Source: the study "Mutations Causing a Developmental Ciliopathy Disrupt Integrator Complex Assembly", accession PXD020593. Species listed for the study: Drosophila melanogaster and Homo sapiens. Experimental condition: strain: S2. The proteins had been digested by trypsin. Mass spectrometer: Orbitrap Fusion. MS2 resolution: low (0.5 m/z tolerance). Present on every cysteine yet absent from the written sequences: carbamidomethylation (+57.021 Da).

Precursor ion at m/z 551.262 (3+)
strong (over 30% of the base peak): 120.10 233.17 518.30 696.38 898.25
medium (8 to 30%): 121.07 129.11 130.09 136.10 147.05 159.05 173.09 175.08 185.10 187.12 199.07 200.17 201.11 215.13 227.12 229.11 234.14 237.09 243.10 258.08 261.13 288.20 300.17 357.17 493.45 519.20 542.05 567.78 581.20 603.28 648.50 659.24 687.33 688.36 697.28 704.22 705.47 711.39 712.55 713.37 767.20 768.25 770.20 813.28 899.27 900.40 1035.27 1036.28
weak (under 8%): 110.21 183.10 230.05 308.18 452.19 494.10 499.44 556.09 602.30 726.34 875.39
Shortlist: {"FLWAVHMADENYR": "very high"}
Molecular formula: C76H106N20O20S
Theoretical neutral mass: 1650.7613 Da
Matched intensity: 53%
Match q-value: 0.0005
Measured neutral mass: 1650.764 Da
Ion assignments: 110.21 (immonium H), 120.10 (immonium F), 136.10 (immonium Y), 159.05 (immonium W), 175.08 (y1), 233.17 (a2), 243.10 (b2-H2O), 261.13 (b2), 452.19 (y3), 518.30 (b4 or y8 2+), 567.78 (y9 2+), 581.20 (y4), 603.28 (y10 2+), 696.38 (y5 or y11 2+), 767.20 (y6), 768.25 (y6 iso1), 898.25 (y7), 899.27 (y7 iso1), 1035.27 (y8), 1036.28 (y8 iso1)